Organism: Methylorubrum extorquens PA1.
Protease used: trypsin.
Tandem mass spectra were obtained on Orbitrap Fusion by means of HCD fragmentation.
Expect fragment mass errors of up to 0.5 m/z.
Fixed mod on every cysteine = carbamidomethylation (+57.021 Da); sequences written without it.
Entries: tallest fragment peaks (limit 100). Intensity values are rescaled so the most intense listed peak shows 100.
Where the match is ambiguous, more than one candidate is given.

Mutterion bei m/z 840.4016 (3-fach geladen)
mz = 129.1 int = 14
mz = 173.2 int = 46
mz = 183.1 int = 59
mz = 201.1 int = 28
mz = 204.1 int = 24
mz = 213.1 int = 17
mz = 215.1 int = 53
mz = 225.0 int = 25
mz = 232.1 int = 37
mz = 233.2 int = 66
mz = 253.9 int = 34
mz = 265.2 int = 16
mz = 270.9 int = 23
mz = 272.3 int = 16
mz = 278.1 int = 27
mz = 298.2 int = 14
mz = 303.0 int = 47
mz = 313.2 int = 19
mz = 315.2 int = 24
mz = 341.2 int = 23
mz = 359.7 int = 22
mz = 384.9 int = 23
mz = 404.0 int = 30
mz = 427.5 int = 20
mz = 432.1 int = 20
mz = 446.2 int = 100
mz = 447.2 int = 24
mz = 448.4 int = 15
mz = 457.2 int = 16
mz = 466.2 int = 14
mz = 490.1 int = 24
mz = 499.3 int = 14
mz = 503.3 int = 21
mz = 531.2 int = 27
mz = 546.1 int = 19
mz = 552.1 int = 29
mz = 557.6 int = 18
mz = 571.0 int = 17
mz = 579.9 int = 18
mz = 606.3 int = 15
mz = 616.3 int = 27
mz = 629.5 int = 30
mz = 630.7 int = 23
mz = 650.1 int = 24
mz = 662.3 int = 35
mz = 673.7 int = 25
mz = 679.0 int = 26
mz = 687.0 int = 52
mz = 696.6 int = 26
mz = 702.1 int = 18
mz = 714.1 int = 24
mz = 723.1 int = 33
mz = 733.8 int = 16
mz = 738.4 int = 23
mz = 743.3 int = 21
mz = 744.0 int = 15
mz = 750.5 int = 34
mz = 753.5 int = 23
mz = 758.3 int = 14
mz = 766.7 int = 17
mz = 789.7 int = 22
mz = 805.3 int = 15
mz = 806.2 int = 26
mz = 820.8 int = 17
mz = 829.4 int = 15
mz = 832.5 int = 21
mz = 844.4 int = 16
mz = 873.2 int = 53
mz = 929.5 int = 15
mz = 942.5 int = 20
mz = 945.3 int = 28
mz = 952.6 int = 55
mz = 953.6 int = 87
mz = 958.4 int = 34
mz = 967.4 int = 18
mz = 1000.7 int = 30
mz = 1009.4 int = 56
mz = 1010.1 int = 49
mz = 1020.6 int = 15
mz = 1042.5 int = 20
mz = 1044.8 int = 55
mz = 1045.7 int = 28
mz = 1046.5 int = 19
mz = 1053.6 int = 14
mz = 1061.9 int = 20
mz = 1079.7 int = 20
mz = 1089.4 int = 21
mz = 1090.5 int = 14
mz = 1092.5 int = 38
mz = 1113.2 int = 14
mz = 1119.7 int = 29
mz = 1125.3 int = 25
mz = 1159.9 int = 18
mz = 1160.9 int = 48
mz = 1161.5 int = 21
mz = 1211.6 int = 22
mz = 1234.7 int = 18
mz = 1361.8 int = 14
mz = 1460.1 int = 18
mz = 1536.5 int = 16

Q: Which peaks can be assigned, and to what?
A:
278.1	y2 +MK
446.2	y4 +PA
958.4	y8
1234.7	y10 +LY
743.3	y12²⁺ +LH
844.4	y14²⁺ +SD
952.6	y16²⁺ +CG
1009.4	y17²⁺ +I
1044.8	y18²⁺ +A
201.1	b2 +VT
272.3	b3 +A
432.1	b4 +C
503.3	b5 +A
616.3	b6 +I
129.1	y1-H2O
183.1	b2-H2O
758.3	b7-H2O
173.2	a2
447.2	y4 13C

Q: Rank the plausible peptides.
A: VTACAICGSDLHLYDHFIPAMK, 0.99

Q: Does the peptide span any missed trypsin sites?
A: None present.

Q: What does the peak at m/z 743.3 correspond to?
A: The peak at m/z 743.3 is the ion y12²⁺, which here means the last 12 residues (LHLYDHFIPAMK), charge 2+.